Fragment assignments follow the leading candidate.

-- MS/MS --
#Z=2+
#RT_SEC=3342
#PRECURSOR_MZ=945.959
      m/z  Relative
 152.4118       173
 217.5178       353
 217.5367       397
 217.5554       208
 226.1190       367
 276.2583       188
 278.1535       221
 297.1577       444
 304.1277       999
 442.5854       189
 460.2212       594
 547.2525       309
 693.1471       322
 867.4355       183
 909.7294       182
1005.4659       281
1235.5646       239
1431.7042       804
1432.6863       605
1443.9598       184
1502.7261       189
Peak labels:
y2 +MK: 278.1535
y5 +GPD: 547.2525
y10: 1005.4659
y12 +VM: 1235.5646
y14 +PV: 1431.7042
y15 +A: 1502.7261
b4: 460.2212
int. PQA: 297.1577
Peptide matches:
- YPQAPVVMGNTSVGPDMK - 0.90
Elemental formula: C82H131N21O26S2
Share of listed intensity explained: 41%
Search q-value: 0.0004
Measured neutral mass: 1889.903 Da

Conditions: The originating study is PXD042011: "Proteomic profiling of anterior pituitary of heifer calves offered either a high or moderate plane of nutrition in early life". Organism of origin: Bos taurus. Sample details: material: anterior pituitary; time: 21 weeks of age. Digestion protease: trypsin. Mass spectrometer: Q Exactive HF. Fragmentation method: HCD.